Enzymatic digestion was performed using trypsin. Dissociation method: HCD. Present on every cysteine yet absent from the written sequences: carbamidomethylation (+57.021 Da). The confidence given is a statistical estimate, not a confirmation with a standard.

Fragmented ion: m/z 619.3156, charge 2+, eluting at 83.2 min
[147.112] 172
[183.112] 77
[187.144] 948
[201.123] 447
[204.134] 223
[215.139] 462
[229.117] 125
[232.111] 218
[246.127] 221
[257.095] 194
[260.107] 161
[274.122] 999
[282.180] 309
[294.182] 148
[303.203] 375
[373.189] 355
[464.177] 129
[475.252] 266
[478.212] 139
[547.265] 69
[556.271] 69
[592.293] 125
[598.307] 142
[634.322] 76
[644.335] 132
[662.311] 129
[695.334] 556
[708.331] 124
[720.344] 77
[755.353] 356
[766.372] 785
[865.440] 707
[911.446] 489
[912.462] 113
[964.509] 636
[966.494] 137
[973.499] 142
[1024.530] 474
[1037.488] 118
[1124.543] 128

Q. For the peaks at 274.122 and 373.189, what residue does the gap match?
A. The separation is 99.067, consistent with valine (V) at residue mass 99.068.

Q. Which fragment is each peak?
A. 147.112 = y1, 204.134 = y2, 232.111 = internal CV-CO, 246.127 = a2, 260.107 = internal CV, 274.122 = b2, 303.203 = y3, 373.189 = b3, 475.252 = y5, 695.334 = y7, 766.372 = y8, 865.440 = y9, 964.509 = y10, 1124.543 = y11

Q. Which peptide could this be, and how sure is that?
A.
* ICVVAGYGDVGK	99%
Probable second peptide in the scan: TILGVYQETSK (2+, m/z 619.84): 215.139 = b2, 592.293 = y5, 755.353 = y6, 911.446 = y8, 1024.530 = y9